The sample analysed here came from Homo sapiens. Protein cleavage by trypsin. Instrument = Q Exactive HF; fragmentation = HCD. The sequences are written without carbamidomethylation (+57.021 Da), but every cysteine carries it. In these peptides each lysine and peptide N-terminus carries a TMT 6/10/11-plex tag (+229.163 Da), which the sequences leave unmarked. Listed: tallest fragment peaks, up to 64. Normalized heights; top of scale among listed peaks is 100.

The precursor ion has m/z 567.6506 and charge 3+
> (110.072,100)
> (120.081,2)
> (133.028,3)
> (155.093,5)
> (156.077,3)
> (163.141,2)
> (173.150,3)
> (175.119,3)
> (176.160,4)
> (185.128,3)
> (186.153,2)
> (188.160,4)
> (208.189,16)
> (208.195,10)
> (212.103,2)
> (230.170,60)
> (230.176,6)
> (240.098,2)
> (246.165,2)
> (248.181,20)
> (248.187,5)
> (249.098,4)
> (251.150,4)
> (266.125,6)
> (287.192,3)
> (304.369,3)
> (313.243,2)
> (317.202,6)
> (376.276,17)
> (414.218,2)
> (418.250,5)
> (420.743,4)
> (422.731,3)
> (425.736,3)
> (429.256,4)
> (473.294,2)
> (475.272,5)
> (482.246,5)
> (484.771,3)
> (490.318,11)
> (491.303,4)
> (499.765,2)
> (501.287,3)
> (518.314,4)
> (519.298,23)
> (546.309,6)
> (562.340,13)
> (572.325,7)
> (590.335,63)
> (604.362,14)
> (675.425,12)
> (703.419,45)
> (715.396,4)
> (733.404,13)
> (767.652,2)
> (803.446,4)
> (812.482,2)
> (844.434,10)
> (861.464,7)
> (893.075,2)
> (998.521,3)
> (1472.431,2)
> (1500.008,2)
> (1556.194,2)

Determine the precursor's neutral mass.
The value is 1699.930 Da, the product of (m/z − 1.00728) and 3.

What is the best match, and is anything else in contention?
STTALHQENNK
Confidence in the match: 99%
Alternatives: nothing close

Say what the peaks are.
110.072 is immonium H, 185.128 is internal AL, 230.170 is tag ion, 251.150 is internal LH, 266.125 is internal HQ, 317.202 is b1, 376.276 is y1, 418.250 is b2, 420.743 is b6^2+, 473.294 is y2-17, 484.771 is b7^2+, 490.318 is y2, 491.303 is a3, 499.765 is y6^2+, 501.287 is b3-18, 519.298 is b3, 562.340 is a4, 572.325 is b4-18, 590.335 is b4, 604.362 is y3, 675.425 is a5, 703.419 is b5, 715.396 is y4-18, 733.404 is y4, 844.434 is y5-17, 861.464 is y5, 998.521 is y6

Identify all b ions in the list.
b1, b2, b3, b4, b5, b6 and b7.

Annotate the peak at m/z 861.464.
That peak, m/z 861.464, is y5: the last 5 residues (QENNK), charge 1+.

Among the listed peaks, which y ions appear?
y1, y2, y3, y4, y5 and y6.